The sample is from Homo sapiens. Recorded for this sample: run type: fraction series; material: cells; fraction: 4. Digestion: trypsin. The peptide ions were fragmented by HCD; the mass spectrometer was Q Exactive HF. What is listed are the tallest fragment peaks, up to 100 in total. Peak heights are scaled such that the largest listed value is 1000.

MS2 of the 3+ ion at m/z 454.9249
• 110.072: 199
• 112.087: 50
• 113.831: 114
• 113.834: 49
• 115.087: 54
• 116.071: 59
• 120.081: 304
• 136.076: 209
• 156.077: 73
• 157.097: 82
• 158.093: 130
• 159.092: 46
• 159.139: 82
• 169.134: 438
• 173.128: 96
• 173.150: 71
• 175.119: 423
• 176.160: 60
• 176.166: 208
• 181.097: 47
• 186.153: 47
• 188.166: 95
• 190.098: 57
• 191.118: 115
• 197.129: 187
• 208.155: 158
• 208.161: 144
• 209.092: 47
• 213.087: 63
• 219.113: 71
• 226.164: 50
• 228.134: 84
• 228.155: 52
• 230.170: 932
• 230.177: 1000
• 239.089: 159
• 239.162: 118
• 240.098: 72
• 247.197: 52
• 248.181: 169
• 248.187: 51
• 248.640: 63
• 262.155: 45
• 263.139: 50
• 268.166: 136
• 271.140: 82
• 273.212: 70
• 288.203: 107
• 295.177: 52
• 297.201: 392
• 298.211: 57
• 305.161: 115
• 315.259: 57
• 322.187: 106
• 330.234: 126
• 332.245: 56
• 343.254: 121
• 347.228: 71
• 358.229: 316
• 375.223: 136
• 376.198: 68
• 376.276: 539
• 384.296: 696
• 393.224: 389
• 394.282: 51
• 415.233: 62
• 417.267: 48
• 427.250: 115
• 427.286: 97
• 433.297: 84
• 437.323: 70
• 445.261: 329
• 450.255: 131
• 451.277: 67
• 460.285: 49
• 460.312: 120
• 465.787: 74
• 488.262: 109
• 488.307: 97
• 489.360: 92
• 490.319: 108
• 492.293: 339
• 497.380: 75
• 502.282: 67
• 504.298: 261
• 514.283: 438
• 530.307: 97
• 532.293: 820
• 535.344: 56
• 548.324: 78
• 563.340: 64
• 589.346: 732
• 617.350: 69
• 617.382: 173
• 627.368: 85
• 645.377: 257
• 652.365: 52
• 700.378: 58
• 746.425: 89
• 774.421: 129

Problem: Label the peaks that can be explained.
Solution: 175.119 = y1 | 322.187 = y2 | 393.224 = y3 | 492.293 = y4 | 589.346 = y5 | 295.177 = y5^2 | 358.229 = b1 | 445.261 = b2 | 532.293 = b3 | 645.377 = b4 | 774.421 = b5 | 158.093 = y1-NH3 | 305.161 = y2-NH3 | 376.198 = y3-NH3 | 700.378 = y6-H2O | 427.250 = b2-H2O | 514.283 = b3-H2O | 627.368 = b4-H2O | 330.234 = a1 | 417.267 = a2 | 504.298 = a3 | 617.382 = a4 | 746.425 = a5 | 268.166 = PVA internal | 415.233 = PVAF internal | 112.087 = immonium R-NH3 | 120.081 = immonium F | 230.170 = tag ion

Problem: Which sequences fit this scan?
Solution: (+229.16)-QSSLEPVAFR
Probability correct: 0.99